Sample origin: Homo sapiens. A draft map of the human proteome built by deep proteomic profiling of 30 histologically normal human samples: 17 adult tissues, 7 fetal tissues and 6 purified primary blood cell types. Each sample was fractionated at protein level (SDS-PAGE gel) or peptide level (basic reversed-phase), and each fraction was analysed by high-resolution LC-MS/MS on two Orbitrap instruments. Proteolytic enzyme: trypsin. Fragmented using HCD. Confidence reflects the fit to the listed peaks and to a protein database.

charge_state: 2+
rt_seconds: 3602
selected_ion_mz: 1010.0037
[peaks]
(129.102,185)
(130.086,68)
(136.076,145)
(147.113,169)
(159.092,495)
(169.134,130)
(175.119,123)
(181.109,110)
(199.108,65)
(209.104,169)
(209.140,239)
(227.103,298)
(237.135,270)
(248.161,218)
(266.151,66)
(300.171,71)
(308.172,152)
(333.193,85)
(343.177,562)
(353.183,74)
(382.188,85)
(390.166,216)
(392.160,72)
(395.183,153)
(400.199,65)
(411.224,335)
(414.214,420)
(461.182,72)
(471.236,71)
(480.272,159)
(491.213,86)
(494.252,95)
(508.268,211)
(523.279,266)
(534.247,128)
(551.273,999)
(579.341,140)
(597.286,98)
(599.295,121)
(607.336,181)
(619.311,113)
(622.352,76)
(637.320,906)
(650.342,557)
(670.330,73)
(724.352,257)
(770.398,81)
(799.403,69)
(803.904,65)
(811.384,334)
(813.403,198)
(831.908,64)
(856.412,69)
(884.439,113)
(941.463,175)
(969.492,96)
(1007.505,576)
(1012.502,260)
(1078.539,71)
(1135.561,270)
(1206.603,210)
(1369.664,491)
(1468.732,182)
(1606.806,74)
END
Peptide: (carb)-LWAHVYAGAPVSSPEYTK
Certainty: 99%
Chemical formula: C94H135N23O27
Precursor mass error: +1.5 ppm
Cleavages seen: 14 of 17
Protein match: Ubiquitin-conjugating enzyme E2 K (UBE2K, P61086)
Residues: 147-164
Observed mass: 2017.993 Da
Peak assignments: b_4 at 551.273, y_5 at 637.320, y_9 at 1007.505, b_2 at 343.177, b_5 at 650.342, imm. W at 159.092, y_13 at 1369.664, b_3 at 414.214, y_3 at 411.224, y_7 at 811.384, internal PE at 227.103, internal HV at 237.135, y_11 at 1135.561, a_4 at 523.279, b_9 at 1012.502, y_6 at 724.352, internal HV-CO at 209.140, y_2 at 248.161, internal PEY at 390.166, y_12 at 1206.603, b_6 at 813.403, a_1 at 129.102, y_14 at 1468.732, b_8 at 941.463, internal AH at 209.104, y_1 at 147.113, internal WAH at 395.183, internal AHV at 308.172, imm. Y at 136.076, b_7 at 884.439, y_5-H2O at 619.311, internal AH-CO at 181.109, internal PVSSPE at 597.286, internal WAHV at 494.252, internal PEYT at 491.213, internal AHVY at 471.236, y_10 at 1078.539, y_1-NH3 at 130.086, internal PE-CO at 199.108, internal HVY at 400.199